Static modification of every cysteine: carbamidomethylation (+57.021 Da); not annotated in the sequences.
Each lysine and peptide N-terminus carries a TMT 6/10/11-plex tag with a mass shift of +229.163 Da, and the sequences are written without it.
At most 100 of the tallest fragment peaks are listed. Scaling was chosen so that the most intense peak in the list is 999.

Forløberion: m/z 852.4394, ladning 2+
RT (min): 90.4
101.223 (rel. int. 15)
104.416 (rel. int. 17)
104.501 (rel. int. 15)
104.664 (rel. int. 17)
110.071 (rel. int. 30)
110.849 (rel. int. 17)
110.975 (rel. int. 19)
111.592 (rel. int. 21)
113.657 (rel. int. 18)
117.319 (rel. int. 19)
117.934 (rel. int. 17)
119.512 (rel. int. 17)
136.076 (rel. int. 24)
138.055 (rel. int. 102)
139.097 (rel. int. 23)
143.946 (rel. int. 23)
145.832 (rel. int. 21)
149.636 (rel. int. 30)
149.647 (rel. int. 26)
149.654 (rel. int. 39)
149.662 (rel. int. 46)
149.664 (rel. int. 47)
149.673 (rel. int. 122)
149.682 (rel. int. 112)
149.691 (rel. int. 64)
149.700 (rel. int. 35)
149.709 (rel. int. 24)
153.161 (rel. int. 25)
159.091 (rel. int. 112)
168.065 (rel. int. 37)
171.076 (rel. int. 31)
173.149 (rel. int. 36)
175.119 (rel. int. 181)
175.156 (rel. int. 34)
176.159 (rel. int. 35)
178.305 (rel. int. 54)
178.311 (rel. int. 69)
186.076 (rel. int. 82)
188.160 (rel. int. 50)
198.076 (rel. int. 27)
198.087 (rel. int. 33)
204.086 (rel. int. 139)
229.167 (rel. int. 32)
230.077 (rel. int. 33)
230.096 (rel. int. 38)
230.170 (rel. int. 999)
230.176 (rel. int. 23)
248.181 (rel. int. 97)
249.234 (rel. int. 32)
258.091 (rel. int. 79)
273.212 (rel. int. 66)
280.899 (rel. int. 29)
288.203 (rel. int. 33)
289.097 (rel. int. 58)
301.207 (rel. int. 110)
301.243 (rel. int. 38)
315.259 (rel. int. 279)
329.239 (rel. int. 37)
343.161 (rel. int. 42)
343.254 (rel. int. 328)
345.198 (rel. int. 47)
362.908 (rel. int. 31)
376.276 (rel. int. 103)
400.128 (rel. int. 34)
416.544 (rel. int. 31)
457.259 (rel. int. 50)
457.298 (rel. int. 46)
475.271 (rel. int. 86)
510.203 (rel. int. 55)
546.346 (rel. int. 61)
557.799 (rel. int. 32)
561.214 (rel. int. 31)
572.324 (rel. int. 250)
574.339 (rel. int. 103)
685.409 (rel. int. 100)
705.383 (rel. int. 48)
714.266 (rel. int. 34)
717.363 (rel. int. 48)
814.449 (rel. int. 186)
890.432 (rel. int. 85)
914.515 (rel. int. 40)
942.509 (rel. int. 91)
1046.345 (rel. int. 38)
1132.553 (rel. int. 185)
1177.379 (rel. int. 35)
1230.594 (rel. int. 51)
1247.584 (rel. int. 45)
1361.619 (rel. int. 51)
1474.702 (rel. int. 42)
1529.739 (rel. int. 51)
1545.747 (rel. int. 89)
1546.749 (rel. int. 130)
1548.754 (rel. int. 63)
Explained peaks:
y1: 175.12
y2: 288.20
y6: 890.43
y8: 1132.55
y9: 1247.58
y10: 1361.62
b1: 343.25
b2: 457.30
b3: 572.32
b4: 685.41
b5: 814.45
b6: 942.51
b8: 1230.59
y3-17: 457.26
a1: 315.26
a6: 914.52
internal NDL: 343.16
immonium W: 159.09
cleaved tag: 230.17
Best match: INDLEQCQWIR 99%
Modifications: only the fixed ones | Chemical formula: C71[13C]4H119N20[15N]O22S | Intensity explained: 48% | Backbone bonds with an ion: 9 of 10 | Observed mass: 1702.864 Da | Stretches of unproven order: C7-Q8

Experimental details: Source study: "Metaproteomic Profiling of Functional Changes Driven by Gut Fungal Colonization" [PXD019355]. The material is from Mus musculus. Experimental condition: material: jejunal tissue. Digest: trypsin. Note that the data were acquired on Orbitrap Fusion Lumos with HCD fragmentation.